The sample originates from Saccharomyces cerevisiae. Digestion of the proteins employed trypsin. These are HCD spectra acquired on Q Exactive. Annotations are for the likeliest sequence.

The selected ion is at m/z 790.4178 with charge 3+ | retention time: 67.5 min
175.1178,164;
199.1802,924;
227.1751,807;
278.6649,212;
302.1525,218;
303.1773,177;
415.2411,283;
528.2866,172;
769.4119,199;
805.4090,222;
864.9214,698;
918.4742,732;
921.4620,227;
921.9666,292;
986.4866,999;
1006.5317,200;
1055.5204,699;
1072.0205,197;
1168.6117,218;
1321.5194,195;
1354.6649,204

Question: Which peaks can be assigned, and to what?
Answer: 175.1178 y1 +R, 303.1773 y2 +Q, 918.4742 y8, 1055.5204 y9 +H, 1168.6117 y10 +L, 1354.6649 y12 +GE, 864.9214 y16²⁺, 921.4620 y17²⁺ +L, 1006.5317 y19²⁺ +GL, 1072.0205 y20²⁺ +M, 227.1751 b2 +II, 415.2411 b4 +MG, 199.1802 a2, 302.1525 IMG internal, 921.9666 y17²⁺ 13C

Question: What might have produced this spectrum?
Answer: IIMGLLGMSVGELHGSLTQEQR - 99%